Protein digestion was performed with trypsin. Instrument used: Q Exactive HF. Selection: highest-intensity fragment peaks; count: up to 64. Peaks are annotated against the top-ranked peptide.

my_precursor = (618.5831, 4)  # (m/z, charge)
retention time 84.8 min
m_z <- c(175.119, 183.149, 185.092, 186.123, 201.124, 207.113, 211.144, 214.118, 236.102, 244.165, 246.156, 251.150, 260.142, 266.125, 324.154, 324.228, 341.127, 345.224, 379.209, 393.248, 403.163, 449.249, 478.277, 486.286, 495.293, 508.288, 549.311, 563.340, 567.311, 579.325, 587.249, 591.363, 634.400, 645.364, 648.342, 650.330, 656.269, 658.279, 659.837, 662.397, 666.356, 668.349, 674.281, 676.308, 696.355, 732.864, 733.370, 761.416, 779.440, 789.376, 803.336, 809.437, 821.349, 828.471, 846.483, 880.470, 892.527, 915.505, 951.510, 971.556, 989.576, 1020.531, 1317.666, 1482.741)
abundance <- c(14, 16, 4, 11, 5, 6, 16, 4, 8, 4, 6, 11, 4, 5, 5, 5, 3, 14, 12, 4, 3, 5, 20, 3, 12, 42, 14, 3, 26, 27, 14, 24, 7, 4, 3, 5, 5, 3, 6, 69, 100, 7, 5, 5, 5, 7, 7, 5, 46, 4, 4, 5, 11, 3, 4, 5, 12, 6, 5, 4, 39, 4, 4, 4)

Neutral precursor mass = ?
It comes to 2470.303 Da, via (m/z − 1.00728) × 4.

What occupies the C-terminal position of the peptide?
Arginine (R)

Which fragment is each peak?
175.119 is y_1, 183.149 is int. PL-CO, 185.092 is int. PS, 201.124 is int. LS, 211.144 is int. PL, 246.156 is y_2, 251.150 is b_2, 266.125 is int. HQ, 324.228 is int. PLL, 345.224 is y_3, 379.209 is b_3, 403.163 is int. C[Propionamide]LD, 478.277 is b_4, 486.286 is y_9-H2O^2, 495.293 is y_9^2, 508.288 is y_4, 567.311 is b_10^2, 579.325 is y_5, 587.249 is int. PSC[Propionamide]LD, 591.363 is b_5, 634.400 is a_6, 645.364 is int. PLLSAY, 648.342 is y_6-H2O, 662.397 is b_6, 666.356 is y_6, 674.281 is int. PSC[Propionamide]LDS, 732.864 is b_13-H2O^2, 733.370 is b_13-H2O^2+i, 779.440 is y_7, 828.471 is b_8-H2O, 846.483 is b_8, 892.527 is y_8, 989.576 is y_9, 1020.531 is b_9, 1317.666 is b_12-H2O, 1482.741 is b_13

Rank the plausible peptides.
IHQVLAPSC[Propionamide]LDSFPLLSAYVAR (0.99)
Probable co-eluting peptide: NVFDEAILAALEPPEPK, charge 3, m/z 618.33; its peaks: 214.118 is b_2, 244.165 is y_2, 696.355 is y_6, 789.376 is b_7, 809.437 is y_7, 951.510 is y_9